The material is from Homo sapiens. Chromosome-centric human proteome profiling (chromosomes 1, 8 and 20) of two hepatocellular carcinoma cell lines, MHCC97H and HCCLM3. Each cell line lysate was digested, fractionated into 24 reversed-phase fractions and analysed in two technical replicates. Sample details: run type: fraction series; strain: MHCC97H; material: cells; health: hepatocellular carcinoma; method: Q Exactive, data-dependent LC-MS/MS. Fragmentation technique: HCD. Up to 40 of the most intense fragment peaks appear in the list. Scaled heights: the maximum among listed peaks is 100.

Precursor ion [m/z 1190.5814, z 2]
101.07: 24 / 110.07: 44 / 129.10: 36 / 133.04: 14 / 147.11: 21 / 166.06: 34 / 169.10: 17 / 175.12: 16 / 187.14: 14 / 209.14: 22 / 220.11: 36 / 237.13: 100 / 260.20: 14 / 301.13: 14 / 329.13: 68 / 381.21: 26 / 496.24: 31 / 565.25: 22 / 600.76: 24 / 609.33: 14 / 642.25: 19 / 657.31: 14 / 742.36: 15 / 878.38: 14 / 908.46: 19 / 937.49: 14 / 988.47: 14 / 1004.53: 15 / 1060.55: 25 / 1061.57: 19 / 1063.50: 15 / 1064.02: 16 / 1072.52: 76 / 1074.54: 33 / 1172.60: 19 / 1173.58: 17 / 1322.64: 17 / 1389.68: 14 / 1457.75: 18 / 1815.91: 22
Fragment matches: 101.07 is imm(Q), 110.07 is imm(H), 129.10 is y1-H2O, 133.04 is imm(C(cam)), 147.11 is y1, 169.10 is int PA, 209.14 is a2, 237.13 is b2, 329.13 is int PAC(cam), 381.21 is y3, 496.24 is y4, 565.25 is b5, 609.33 is y5, 642.25 is int PAC(cam)PTD, 878.38 is b8, 908.46 is y16++, 937.49 is y8, 988.47 is y17++, 1063.50 is y19-H2O++, 1064.02 is y19-NH3++, 1072.52 is y19++, 1074.54 is y9, 1173.58 is b11-H2O, 1389.68 is y12, 1815.91 is y16
Rank 1: VHPAC(cam)PTDLTVDHSLQIDFSK 0.99
Modifications: carbamidomethylation on C5
Formula: C104H162N28O34S
Theoretical neutral mass: 2379.1529 Da
Intensity explained: 71%
Protein: Iron-responsive element-binding protein 2 (IREB2, P48200)
Protein positions: 116-136
Precursor neutral mass: 2379.148 Da
Residues the ladder does not order: V1-H2, P3-A4, P6-D8, T10-D12, S14-Q16, F19-S20